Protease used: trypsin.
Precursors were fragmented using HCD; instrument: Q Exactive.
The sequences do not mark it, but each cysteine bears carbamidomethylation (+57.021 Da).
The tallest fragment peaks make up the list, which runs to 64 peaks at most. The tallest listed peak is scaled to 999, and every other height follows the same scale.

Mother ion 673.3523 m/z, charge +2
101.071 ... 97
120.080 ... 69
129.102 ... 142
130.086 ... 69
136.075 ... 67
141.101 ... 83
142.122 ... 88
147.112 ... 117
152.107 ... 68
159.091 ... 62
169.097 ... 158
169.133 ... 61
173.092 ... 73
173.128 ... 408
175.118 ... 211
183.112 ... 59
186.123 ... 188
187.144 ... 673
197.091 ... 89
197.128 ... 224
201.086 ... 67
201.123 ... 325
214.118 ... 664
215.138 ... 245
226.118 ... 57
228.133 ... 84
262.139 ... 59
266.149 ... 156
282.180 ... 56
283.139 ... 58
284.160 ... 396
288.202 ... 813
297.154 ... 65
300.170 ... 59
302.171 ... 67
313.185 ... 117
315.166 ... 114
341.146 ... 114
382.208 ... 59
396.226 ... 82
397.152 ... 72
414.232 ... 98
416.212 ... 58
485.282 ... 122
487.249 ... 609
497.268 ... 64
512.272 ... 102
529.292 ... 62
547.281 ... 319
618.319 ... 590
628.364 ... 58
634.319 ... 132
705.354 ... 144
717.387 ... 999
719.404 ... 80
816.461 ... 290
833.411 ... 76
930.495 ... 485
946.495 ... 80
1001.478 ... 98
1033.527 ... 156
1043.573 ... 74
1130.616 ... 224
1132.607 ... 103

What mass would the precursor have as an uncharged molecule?
1344.690 Da, where the mass equals 2 times (m/z − 1.00728).

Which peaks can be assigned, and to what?
ion	m/z
imm Q	101.071
imm F	120.080
y1-H2O	129.102
y1-NH3	130.086
y1	147.112
a2	186.123
b2-NH3	197.091
b2	214.118
internal-PGA	226.118
y2	262.139
b3	313.185
y3-H2O	315.166
internal-PGAD	341.146
b4-H2O	382.208
internal-NVSL	414.232
y5	487.249
y6	634.319
y7	705.354
y8	833.411
y9	946.495
y10	1033.527

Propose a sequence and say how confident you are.
VNVSLQAFPGADK
Certainty: 90%

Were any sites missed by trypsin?
Count: 0.

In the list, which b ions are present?
b2 and b3.